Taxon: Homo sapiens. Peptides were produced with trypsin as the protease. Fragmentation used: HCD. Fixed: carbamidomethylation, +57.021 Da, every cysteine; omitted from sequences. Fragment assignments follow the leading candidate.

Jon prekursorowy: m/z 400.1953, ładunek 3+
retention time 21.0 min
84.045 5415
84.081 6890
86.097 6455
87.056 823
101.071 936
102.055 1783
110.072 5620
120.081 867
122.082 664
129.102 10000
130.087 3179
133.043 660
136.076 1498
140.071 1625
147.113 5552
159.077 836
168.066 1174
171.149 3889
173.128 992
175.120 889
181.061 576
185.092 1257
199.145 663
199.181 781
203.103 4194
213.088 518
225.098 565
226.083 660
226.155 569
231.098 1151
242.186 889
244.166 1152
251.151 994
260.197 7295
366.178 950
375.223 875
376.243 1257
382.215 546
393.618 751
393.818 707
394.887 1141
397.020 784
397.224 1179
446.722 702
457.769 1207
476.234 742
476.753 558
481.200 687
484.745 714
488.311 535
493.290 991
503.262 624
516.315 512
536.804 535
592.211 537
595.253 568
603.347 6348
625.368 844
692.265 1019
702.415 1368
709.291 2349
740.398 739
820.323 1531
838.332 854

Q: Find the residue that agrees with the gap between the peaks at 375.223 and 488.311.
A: The peaks are 113.088 apart, matching leucine or isoleucine (L/I) with residue mass 113.084.

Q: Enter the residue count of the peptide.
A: Residue count: 10.

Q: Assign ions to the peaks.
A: y1 +K = 147.113, y2 +L = 260.197, y3 +N(deam) = 375.223, y4 +I = 488.311, y5 +H = 625.368, y6 +D = 740.398, y8 2+ +NN = 484.745, b2 +TE = 231.098, y1-H2O = 129.102, y1-NH3 = 130.087, y2-H2O = 242.186, y8-NH3 2+ = 476.234, b2-H2O = 213.088, a2 = 203.103, internal DHI = 366.178, E-H2O immonium = 84.045, K-NH3 immonium = 84.081, L/I immonium = 86.097, N immonium = 87.056, E immonium = 102.055, H immonium = 110.072

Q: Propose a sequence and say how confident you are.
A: TENNDHIN(deam)LK
Est. probability: 0.99

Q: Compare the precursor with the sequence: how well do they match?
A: We calculate m/z 400.1948, so the error is +1.2 ppm.